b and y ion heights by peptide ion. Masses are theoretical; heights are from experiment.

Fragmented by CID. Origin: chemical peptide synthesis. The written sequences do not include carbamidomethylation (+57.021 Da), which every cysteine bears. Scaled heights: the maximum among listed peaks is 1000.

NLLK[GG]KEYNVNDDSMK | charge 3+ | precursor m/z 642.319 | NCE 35
228.134 (rel. 70) (b2) / 278.153 (rel. 10) (y2) / 341.218 (rel. 80) (b3) / 356.229 (rel. 20) (b5++) / 365.185 (rel. 40) (y3) / 480.212 (rel. 50) (y4) / 502.282 (rel. 10) (b7++) / 543.232 (rel. 20) (y9++) / 559.304 (rel. 40) (b8++) / 583.356 (rel. 20) (b4) /
595.239 (rel. 70) (y5) / 607.753 (rel. 90) (y10++) / 608.838 (rel. 60) (b9++) / 665.859 (rel. 10) (b10++) / 671.801 (rel. 130) (y11++) / 709.282 (rel. 270) (y6) / 711.451 (rel. 10) (b5) / 723.373 (rel. 40) (b11++) / 780.886 (rel. 40) (b12++) / 792.870 (rel. 540) (y12++) /
808.351 (rel. 110) (y7) / 824.402 (rel. 10) (b13++) / 840.494 (rel. 120) (b6) / 849.412 (rel. 1000) (y13++) / 889.923 (rel. 20) (b14++) / 905.954 (rel. 30) (y14++) / 922.393 (rel. 90) (y8) / 1003.557 (rel. 20) (b7) / 1085.457 (rel. 20) (y9)

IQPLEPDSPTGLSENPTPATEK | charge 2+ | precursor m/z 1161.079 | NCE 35
545.293 (rel. 30) (y5) / 581.329 (rel. 60) (b5) / 743.393 (rel. 40) (y7) / 857.436 (rel. 30) (y8) / 870.918 (rel. 70) (y17++) / 880.441 (rel. 10) (b8) / 935.439 (rel. 20) (y18++) / 1040.508 (rel. 1000) (y20++) / 1073.511 (rel. 50) (y10) / 1243.616 (rel. 20) (y12) /
1248.647 (rel. 20) (b12) / 1441.717 (rel. 40) (y14) / 1464.722 (rel. 10) (b14) / 1528.749 (rel. 60) (y15) / 1578.765 (rel. 20) (b15) / 1740.829 (rel. 240) (y17) / 1776.865 (rel. 20) (b17) / 1869.871 (rel. 20) (y18)

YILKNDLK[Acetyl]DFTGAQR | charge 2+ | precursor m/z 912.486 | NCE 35
277.155 (rel. 50) (b2) / 303.178 (rel. 40) (y2) / 374.215 (rel. 20) (y3) / 390.239 (rel. 70) (b3) / 397.693 (rel. 10) (y7++) / 430.747 (rel. 10) (b7++) / 431.236 (rel. 170) (y4) / 482.746 (rel. 30) (y8++) / 515.800 (rel. 10) (b8++) / 518.334 (rel. 40) (b4) /
532.284 (rel. 190) (y5) / 539.288 (rel. 20) (y9++) / 596.801 (rel. 30) (y10++) / 632.377 (rel. 110) (b5) / 653.823 (rel. 20) (y11++) / 679.352 (rel. 760) (y6) / 697.372 (rel. 20) (b11++) / 717.870 (rel. 540) (y12++) / 725.882 (rel. 10) (b12++) / 747.404 (rel. 230) (b6) /
761.401 (rel. 10) (b13++) / 774.412 (rel. 1000) (y13++) / 794.379 (rel. 410) (y7) / 830.954 (rel. 50) (y14++) / 860.488 (rel. 100) (b7) / 964.485 (rel. 310) (y8) / 1030.593 (rel. 120) (b8) / 1077.569 (rel. 380) (y9) / 1145.620 (rel. 420) (b9) / 1192.596 (rel. 350) (y10) /
1292.688 (rel. 70) (b10) / 1306.639 (rel. 850) (y11) / 1393.736 (rel. 90) (b11) / 1434.734 (rel. 120) (y12) / 1450.758 (rel. 10) (b12) / 1521.795 (rel. 20) (b13) / 1547.818 (rel. 70) (y13) / 1649.853 (rel. 50) (b14)